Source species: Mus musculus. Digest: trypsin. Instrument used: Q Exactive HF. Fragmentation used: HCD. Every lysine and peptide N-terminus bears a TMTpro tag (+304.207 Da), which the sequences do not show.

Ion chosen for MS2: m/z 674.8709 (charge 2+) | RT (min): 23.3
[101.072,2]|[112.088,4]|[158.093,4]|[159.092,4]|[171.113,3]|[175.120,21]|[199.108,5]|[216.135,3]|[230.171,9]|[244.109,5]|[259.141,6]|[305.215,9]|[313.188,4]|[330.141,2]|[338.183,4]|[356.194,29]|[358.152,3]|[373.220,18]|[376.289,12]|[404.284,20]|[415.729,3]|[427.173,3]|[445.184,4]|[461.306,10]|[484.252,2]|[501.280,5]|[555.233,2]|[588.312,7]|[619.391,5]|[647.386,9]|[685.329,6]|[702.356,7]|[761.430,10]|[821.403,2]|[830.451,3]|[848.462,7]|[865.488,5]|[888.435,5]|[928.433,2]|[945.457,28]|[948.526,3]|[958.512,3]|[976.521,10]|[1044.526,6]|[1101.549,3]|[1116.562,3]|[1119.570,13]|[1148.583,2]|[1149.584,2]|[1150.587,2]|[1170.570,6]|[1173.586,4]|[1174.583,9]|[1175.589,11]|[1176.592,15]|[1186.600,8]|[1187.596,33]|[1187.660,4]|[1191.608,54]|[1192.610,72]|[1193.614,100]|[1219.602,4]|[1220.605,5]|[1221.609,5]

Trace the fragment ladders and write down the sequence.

Converting the precursor at m/z 674.8709 (2+) to neutral mass gives 1347.727 Da.

y-ion ladder, read starting at the C-terminus, from H2O plus a proton (19.018):
y1 175.120: +156.102 = R
y3 373.220: +198.100 = a gap consistent with P + T
y4 501.280: +128.060 = Q
y5 588.312: +87.032 = S
y6 702.356: +114.044 = N
y7 888.435: +186.079 = W
y8 945.457: +57.022 = G
Last y ion to MH+: 403.28 = V with the terminal +304.21

b series, read from the N-terminus, starting from a proton (1.007):
b1 404.284: +403.277 = V with the terminal +304.21
b2 461.306: +57.022 = G
b3 647.386: +186.080 = W
b4 761.430: +114.044 = N
b5 848.462: +87.032 = S
b6 976.521: +128.059 = Q
(MH+ - H2O) less the final b ion: 354.20 = a stretch of undetermined residues

Combined: VGWNSQ(198.100 Da)R. These steps give only the mass of each gap.

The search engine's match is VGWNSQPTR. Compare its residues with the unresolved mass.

Gap 198.100 -> PT (198.100)
Its calculated mass is 1347.722 Da, and the precursor gives 1347.727.

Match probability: 99%
What each peak is:
y1: 175.12
y3: 373.22
y4: 501.28
y5: 588.31
y6: 702.36
y7: 888.44
y8: 945.46
b1: 404.28
b2: 461.31
b3: 647.39
b4: 761.43
b5: 848.46
b6: 976.52
y1-NH3: 158.09
y2-NH3: 259.14
y3-NH3: 356.19
y4-NH3: 484.25
y6-NH3: 685.33
y8-NH3: 928.43
b5-H2O: 830.45
b6-H2O: 958.51
a1: 376.29
a3: 619.39
a6: 948.53
int(NSQ): 330.14
int(GWN): 358.15
int(GWNS): 445.18
imm. Q: 101.07
imm. R-NH3: 112.09
imm. W: 159.09
intact tag: 305.22